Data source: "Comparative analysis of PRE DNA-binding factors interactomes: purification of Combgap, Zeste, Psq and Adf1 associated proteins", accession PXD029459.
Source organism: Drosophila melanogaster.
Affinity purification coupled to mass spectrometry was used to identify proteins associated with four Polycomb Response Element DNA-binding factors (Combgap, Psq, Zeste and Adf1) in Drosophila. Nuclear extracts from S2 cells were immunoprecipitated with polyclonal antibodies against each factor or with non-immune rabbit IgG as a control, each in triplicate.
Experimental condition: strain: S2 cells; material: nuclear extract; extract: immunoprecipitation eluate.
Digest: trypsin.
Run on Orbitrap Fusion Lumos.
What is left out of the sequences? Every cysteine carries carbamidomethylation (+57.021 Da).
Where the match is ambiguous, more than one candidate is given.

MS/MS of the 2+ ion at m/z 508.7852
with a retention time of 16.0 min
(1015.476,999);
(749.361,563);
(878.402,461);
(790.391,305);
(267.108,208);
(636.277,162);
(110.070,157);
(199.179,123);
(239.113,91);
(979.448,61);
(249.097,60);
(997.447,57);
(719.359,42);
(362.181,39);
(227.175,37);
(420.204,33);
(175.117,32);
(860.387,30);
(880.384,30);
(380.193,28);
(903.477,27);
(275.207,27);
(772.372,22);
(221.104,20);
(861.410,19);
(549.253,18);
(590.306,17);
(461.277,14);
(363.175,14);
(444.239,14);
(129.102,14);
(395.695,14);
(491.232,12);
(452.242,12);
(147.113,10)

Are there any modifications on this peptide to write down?
No, nothing to report.

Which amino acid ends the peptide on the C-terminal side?
The residue is lysine (K).

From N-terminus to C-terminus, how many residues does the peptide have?
The peptide has 9 residues.

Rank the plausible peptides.
  LIAEEADKK - very strong, 99%

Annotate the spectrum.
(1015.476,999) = none;
(749.361,563) = none;
(878.402,461) = none;
(790.391,305) = y7;
(267.108,208) = none;
(636.277,162) = none;
(110.070,157) = none;
(199.179,123) = a2;
(239.113,91) = none;
(979.448,61) = none;
(249.097,60) = none;
(997.447,57) = none;
(719.359,42) = y6;
(362.181,39) = none;
(227.175,37) = b2;
(420.204,33) = none;
(175.117,32) = none;
(860.387,30) = none;
(880.384,30) = none;
(380.193,28) = none;
(903.477,27) = y8;
(275.207,27) = y2;
(772.372,22) = y7-H2O;
(221.104,20) = none;
(861.410,19) = none;
(549.253,18) = none;
(590.306,17) = y5;
(461.277,14) = y4;
(363.175,14) = none;
(444.239,14) = y4-NH3;
(129.102,14) = y1-H2O;
(395.695,14) = y7++;
(491.232,12) = none;
(452.242,12) = y8++;
(147.113,10) = y1